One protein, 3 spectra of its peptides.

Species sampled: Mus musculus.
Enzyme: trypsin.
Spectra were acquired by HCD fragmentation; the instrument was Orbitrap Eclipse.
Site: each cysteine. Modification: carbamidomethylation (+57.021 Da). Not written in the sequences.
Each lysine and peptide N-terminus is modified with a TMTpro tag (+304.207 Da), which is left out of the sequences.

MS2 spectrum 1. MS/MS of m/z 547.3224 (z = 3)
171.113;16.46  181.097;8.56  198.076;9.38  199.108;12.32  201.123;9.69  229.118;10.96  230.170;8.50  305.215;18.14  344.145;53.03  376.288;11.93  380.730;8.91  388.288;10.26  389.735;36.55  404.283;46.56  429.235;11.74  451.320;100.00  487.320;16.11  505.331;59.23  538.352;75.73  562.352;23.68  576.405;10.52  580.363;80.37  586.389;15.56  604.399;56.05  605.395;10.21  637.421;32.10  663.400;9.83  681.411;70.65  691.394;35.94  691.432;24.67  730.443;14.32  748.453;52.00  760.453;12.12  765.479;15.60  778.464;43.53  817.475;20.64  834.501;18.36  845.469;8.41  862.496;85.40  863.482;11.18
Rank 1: VTVSGNPTEK
ID confidence: confident
Alternatives: none found
Fragment matches: internal PT-CO at 171.113; internal PT-H2O at 181.097; internal PT at 199.108; internal TV at 201.123; intact tag at 305.215; a1 at 376.288; y4-H2O++ at 380.730; y4++ at 389.735; b1 at 404.283; y1 at 451.320; b2-H2O at 487.320; b2 at 505.331; y2-H2O at 562.352; a3 at 576.405; y2 at 580.363; b3-H2O at 586.389; b3 at 604.399; y3-H2O at 663.400; y3 at 681.411; b4 at 691.432; b5-H2O at 730.443; b5 at 748.453; y4-H2O at 760.453; y4 at 778.464; a6 at 834.501; b6-NH3 at 845.469; b6 at 862.496

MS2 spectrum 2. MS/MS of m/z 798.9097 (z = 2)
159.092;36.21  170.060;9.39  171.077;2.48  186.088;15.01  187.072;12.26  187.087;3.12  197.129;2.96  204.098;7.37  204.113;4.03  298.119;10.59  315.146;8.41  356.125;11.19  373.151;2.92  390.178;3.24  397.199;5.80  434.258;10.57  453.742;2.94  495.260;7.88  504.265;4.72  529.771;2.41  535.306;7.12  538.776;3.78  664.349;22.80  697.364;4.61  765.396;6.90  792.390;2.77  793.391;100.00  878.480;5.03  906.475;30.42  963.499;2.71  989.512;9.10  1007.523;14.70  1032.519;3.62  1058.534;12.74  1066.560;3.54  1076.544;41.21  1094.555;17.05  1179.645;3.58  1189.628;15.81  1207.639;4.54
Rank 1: ETEEITSLWQG
ID confidence: confident
Alternatives: none found
Fragment matches: imm(W) at 159.092; y2-H2O at 186.088; y2-NH3 at 187.072; y2 at 204.098; internal WQ at 315.146; y3-NH3 at 373.151; y3 at 390.178; b1 at 434.258; b2 at 535.306; b3 at 664.349; a4 at 765.396; b4 at 793.391; a5 at 878.480; b5 at 906.475; b6-H2O at 989.512; b6 at 1007.523; a7 at 1066.560; b7-H2O at 1076.544; b7 at 1094.555; a8 at 1179.645; b8-H2O at 1189.628; b8 at 1207.639

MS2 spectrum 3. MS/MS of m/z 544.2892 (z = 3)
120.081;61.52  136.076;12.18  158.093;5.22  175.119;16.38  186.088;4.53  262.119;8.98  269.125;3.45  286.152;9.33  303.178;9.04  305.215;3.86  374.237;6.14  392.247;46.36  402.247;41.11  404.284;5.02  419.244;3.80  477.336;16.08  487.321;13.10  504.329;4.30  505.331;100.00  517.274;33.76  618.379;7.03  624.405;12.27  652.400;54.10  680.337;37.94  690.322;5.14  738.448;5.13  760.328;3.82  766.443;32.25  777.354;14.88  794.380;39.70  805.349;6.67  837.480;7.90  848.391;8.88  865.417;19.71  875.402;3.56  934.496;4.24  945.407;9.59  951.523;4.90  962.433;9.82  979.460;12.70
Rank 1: SLFNANYDVQR
ID confidence: confident
Alternatives: none found
Fragment matches: imm(F) at 120.081; imm(Y) at 136.076; y1-NH3 at 158.093; y1 at 175.119; internal NA at 186.088; internal FN at 262.119; y2-NH3 at 286.152; y2 at 303.178; intact tag at 305.215; b1 at 392.247; y3 at 402.247; a2 at 477.336; b2-H2O at 487.321; b2 at 505.331; y4 at 517.274; a3 at 624.405; b3 at 652.400; y5 at 680.337; a4 at 738.448; b4 at 766.443; y6-NH3 at 777.354; y6 at 794.380; b5 at 837.480; y7-NH3 at 848.391; y7 at 865.417; b6-NH3 at 934.496; b6 at 951.523; y8-NH3 at 962.433; y8 at 979.460

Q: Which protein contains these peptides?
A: LRP chaperone MESD (Mesd, Q9ERE7).

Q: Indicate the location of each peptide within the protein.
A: VTVSGNPTEK (109-118), ETEEITSLWQG (119-129), SLFNANYDVQR (130-140).

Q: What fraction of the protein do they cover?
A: Coverage 14% (32/224 residues).